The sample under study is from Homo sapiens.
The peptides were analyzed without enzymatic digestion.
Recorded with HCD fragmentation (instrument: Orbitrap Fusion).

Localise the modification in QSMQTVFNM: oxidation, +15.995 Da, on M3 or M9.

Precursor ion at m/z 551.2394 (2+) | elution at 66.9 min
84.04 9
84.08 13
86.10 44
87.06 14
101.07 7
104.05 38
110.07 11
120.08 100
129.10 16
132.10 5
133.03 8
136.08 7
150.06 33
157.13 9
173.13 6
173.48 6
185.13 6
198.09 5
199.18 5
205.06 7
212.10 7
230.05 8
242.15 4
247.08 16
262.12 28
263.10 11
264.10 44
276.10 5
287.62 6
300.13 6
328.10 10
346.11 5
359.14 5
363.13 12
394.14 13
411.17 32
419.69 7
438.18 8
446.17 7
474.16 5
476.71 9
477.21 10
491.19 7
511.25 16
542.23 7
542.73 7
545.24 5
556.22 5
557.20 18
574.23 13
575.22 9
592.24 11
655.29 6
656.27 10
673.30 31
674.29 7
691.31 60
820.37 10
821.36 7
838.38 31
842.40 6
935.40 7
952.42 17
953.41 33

The signal assigned to y1 at 150.06, y2 at 264.10 and b6 at 691.31 is compatible with M3 and not with M9. M3 bears the modification, and the peptide is QSM(ox)QTVFNM.

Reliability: very high
Identified fragments:
150.06	y1
264.10	y2
411.17	y3
363.13	b3
491.19	b4
592.24	b5
691.31	b6
838.38	b7
952.42	b8
247.08	y2-NH3
394.14	y3-NH3
198.09	b2-H2O
346.11	b3-NH3
474.16	b4-NH3
574.23	b5-H2O
575.22	b5-NH3
673.30	b6-H2O
820.37	b7-H2O
821.36	b7-NH3
935.40	b8-NH3
101.07	a1
542.23	p-H2O 2+
542.73	p-NH3 2+
262.12	int. FN
276.10	int. M(ox)Q
84.04	imm Q-NH3
87.06	imm N
104.05	imm M
120.08	imm F